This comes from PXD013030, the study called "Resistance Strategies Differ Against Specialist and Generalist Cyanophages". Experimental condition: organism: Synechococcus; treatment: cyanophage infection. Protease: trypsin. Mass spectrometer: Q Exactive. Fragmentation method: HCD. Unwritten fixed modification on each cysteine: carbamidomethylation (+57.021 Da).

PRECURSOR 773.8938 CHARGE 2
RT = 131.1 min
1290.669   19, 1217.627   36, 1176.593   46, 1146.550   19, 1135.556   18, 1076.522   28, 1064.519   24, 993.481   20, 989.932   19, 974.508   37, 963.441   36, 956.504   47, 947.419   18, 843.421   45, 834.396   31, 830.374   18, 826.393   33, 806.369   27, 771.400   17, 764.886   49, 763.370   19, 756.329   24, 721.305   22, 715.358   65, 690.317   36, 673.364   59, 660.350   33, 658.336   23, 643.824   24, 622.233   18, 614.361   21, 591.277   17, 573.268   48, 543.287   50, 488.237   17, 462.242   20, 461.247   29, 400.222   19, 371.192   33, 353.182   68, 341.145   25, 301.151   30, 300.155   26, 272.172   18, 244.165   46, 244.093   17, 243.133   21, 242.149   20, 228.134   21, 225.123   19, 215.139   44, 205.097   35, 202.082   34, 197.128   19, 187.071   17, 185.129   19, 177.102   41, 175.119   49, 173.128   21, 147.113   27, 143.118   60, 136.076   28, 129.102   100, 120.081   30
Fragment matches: nothing assigned
Match: no peptide assigned